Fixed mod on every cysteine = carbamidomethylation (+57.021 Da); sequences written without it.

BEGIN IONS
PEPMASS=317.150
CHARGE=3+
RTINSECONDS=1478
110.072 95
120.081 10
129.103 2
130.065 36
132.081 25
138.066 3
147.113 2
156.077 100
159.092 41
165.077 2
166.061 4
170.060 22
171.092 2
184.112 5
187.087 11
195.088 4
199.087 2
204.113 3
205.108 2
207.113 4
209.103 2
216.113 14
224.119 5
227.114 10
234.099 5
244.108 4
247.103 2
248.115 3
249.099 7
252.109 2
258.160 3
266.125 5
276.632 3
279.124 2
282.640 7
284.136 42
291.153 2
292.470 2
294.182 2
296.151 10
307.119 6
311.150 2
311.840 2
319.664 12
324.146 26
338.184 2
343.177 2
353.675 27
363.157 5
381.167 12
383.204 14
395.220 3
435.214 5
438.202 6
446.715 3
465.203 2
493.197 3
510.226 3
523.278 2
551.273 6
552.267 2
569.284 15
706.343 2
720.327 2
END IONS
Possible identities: {"GWHWVGAH": 0.90}
Modifications: none
Calculated monoisotopic mass: 948.4355 Da
Share of listed intensity explained: 65%
Bond coverage: 7 of 7
From protein: N-acetylmuramoyl-L-alanine amidase (PGLYRP2, Q96PD5)
Residues: 462-469
Organism: Homo sapiens
Order not fixed by the main ion series: none
Annotation: Imm-H at 110.072 | y1-H2O+ at 138.066 | y1+ at 156.077 | Imm-W at 159.092 | y2-H2O+ at 209.103 | a2+ at 216.113 | y2+ at 227.114 | b2+ at 244.108 | y3-H2O+ at 266.125 | y3+ at 284.136 | WH-CO internal at 296.151 | precursor-H2O+++ at 311.150 | WH internal at 324.146 | WVG internal at 343.177 | y6++ at 353.675 | b3-H2O+ at 363.157 | b3+ at 381.167 | y4+ at 383.204 | y7++ at 446.715 | WHW internal at 510.226 | y5+ at 569.284 | y6+ at 706.343

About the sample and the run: Species: Homo sapiens. The fragmentation method was HCD.